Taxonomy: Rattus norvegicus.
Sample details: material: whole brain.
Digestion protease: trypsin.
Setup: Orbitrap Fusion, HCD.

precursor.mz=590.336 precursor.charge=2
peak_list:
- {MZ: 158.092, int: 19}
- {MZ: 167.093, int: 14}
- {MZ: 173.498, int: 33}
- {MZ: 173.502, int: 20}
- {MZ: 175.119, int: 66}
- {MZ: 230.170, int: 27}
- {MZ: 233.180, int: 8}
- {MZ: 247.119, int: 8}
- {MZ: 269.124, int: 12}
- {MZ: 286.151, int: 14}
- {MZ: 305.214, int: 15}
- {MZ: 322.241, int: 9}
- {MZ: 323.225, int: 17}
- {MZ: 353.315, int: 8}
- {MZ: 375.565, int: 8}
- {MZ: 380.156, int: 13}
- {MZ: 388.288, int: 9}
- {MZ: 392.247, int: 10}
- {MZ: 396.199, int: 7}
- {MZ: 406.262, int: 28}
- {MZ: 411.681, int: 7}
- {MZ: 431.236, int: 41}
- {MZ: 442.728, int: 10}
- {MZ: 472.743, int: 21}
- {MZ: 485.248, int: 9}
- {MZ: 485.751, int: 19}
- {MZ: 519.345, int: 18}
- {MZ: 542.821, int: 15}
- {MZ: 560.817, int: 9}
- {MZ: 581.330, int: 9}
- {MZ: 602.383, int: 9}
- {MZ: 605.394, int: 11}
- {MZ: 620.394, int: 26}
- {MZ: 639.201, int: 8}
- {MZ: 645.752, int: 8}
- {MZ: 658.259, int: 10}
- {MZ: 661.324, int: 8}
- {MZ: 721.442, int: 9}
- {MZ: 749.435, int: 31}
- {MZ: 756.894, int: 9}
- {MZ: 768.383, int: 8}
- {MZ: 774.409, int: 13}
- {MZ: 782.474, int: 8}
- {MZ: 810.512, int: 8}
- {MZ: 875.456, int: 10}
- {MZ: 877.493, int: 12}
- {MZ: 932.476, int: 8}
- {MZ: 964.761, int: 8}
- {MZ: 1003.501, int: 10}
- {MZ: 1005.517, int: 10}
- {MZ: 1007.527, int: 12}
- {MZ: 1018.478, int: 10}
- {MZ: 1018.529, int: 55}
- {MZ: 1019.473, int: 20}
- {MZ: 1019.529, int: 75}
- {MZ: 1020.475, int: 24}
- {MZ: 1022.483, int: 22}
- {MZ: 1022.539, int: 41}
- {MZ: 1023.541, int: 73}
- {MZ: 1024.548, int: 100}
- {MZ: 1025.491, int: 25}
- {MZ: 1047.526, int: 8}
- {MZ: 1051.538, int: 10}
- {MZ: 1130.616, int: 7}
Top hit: (+304.21)-TITEQQR
Match probability: 50%
Next best: (+304.21)-TLTEQQR (prob. 50%)
Leucine and isoleucine cannot be told apart here.
Neutral mass: 1178.657 Da
What each peak is for the first candidate: 175.119 = y1 | 431.236 = y3 | 661.324 = y5 | 774.409 = y6 | 406.262 = b1 | 519.345 = b2 | 620.394 = b3 | 749.435 = b4 | 877.493 = b5 | 158.092 = y1-17 | 286.151 = y2-17 | 602.383 = b3-18 | 721.442 = a4 | 581.330 = precursor-18^2 | 305.214 = tag ion